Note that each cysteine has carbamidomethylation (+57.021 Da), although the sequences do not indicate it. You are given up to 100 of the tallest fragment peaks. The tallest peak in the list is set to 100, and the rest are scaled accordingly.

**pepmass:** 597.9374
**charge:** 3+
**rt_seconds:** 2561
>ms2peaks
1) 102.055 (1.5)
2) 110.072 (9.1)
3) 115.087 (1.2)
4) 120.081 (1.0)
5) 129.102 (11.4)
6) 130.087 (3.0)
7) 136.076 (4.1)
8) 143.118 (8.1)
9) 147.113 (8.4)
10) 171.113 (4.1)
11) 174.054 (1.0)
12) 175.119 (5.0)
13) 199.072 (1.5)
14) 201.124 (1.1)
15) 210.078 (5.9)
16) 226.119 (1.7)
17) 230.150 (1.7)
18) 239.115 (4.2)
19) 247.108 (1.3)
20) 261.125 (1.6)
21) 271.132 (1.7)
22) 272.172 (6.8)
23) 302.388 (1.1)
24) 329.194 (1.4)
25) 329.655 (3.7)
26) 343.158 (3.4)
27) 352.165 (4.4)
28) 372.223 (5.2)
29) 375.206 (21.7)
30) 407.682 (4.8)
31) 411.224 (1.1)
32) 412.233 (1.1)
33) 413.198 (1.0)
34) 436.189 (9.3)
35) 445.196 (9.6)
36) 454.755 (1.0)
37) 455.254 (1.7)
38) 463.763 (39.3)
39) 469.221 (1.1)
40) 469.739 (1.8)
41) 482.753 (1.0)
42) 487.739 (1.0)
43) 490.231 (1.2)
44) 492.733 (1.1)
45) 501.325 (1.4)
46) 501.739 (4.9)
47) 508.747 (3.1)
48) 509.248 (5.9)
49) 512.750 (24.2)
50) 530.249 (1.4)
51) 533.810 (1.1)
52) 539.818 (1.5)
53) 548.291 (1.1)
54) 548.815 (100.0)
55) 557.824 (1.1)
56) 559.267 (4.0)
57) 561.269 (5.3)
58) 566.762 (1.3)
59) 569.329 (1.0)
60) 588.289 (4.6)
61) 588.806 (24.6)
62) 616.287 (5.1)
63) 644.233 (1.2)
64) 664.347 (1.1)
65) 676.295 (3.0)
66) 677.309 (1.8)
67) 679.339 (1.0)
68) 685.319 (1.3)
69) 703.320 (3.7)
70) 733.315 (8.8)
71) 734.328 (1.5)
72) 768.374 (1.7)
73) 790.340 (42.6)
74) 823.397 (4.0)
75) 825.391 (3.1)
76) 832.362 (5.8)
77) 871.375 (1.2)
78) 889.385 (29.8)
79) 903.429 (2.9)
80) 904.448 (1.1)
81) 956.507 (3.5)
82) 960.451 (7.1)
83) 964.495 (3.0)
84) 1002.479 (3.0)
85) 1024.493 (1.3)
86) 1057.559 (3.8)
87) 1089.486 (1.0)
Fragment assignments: imm. E = 102.055; y1-H2O = 129.102; y1-NH3 = 130.087; y1 = 147.113; y2-NH3 = 261.125; b5-H2O²⁺ = 271.132; b7-H2O²⁺ = 343.158; b7²⁺ = 352.165; y3 = 375.206; b8-H2O²⁺ = 407.682; b4 = 412.233; b9-H2O²⁺ = 436.189; b9²⁺ = 445.196; y4 = 490.231; b10-H2O²⁺ = 492.733; b10²⁺ = 501.739; b11²⁺ = 530.249; b5 = 559.267; y5 = 561.269; a6 = 588.289; b6 = 616.287; y6 = 676.295; b7-H2O = 685.319; b7 = 703.320; y7 = 733.315; y8 = 790.340; b9-CH4SO = 825.391; b8 = 832.362; b9-H2O = 871.375; b9 = 889.385; y9 = 903.429; y10 = 960.451; b10 = 1002.479; y11 = 1089.486
Peptide matches:
- RPASM(ox)GSEGLGGDADPMK, 0.99
Elemental formula: C71H118N22O28S2
Monoisotopic mass: 1790.7927 Da
Error: -1.3 ppm
Explained intensity: 42%
Backbone bonds with an ion: 13 of 17
Organism: Homo sapiens
Stretches of unproven order: R1-S4, P16-M17

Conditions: Source organism: Homo sapiens. Conditions of this sample: material: cultured breast cancer cells. Enzyme used for proteolysis: trypsin. The fragments were produced by HCD.